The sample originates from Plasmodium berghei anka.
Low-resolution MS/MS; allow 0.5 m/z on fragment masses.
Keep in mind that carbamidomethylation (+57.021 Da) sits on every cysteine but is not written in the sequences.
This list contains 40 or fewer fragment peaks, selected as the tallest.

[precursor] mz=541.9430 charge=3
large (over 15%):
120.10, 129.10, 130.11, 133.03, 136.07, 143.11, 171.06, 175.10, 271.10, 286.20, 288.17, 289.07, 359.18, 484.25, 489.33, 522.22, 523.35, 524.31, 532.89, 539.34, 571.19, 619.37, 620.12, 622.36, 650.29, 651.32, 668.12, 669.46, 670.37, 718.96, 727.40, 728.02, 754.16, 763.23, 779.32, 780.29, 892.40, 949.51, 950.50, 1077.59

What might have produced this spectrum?
VADTCKGIEQYAIR (prob. 99%)

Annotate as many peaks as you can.
y8: 949.51
y13^2: 763.23
a2: 143.11
y8 M+1: 950.50
b2: 171.06
y12^2: 727.40
y6: 779.32
y5: 650.29
y1: 175.10
y4: 522.22
Y immonium: 136.07
y6 M+1: 780.29
y9: 1077.59
y2-NH3: 271.10
y9^2: 539.34
y3: 359.18
y2: 288.17
b3: 286.20
y5 M+1: 651.32
y7: 892.40
y10^2: 619.37